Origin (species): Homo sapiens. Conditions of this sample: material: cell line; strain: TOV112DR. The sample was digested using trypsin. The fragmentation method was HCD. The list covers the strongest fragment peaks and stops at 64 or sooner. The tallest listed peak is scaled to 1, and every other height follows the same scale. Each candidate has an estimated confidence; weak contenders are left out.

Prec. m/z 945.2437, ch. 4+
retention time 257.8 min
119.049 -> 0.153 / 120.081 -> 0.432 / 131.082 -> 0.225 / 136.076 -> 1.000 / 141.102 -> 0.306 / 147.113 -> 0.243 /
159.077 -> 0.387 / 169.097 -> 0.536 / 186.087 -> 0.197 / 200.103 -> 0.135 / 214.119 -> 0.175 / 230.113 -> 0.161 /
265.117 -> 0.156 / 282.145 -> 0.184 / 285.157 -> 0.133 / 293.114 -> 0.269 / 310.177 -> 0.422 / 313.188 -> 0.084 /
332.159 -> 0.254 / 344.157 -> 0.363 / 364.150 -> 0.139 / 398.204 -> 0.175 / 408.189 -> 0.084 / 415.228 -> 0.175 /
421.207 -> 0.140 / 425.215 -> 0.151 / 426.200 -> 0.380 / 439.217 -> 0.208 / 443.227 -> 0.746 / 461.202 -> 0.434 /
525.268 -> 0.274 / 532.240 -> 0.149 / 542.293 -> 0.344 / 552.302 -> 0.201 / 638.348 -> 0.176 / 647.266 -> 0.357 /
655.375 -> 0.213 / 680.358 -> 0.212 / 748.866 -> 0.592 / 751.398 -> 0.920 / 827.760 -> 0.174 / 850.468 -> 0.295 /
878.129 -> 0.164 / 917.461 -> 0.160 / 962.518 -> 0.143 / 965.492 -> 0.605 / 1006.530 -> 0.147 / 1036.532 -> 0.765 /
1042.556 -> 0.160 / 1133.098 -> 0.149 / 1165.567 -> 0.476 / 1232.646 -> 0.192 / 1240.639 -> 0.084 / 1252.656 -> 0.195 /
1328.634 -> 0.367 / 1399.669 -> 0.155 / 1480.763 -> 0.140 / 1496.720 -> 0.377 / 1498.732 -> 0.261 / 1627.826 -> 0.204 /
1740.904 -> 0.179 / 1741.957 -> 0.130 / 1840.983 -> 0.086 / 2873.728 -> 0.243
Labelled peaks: 120.081 (F immonium) | 131.082 (a2) | 136.076 (Y immonium) | 141.102 (internal PA-CO) | 147.113 (y1) | 159.077 (b2) | 169.097 (internal PA) | 186.087 (internal AN) | 200.103 (internal AQ) | 214.119 (internal NV) | 230.113 (b3) | 265.117 (internal YE-CO) | 285.157 (internal ANV) | 293.114 (internal YE) | 310.177 (y2) | 313.188 (internal NVV) | 332.159 (internal PAY) | 344.157 (b4) | 364.150 (internal AYE) | 415.228 (a5) | 421.207 (y3-H2O) | 425.215 (b5-H2O) | 426.200 (b5-NH3) | 439.217 (y3) | 443.227 (b5) | 461.202 (internal EPAY) | 525.268 (b6-NH3) | 532.240 (internal PAYEA) | 542.293 (b6) | 552.302 (y4) | 638.348 (b7-NH3) | 647.266 (internal PAYEAD) | 655.375 (b7) | 680.358 (y5) | 748.866 (y13^2+) | 751.398 (y6) | 850.468 (y7) | 917.461 (b9) | 965.492 (y8) | 1036.532 (y9) | 1133.098 (b21-NH3^2+) | 1165.567 (y10) | 1328.634 (y11) | 1399.669 (y12) | 1496.720 (y13)
Assignment: SAANVVLFDIFVNILTHNLAEPAYEADVAQLEYK (0.99)
Mods: none | Monoisotopic mass: 3776.9301 Da | Protein: Nardilysin (NRDC, O43847) | Position in protein: 718-751 | Precursor neutral mass: 3776.946 Da | Order not shown by the fragments: S1-A2, F8-D9, I10-E21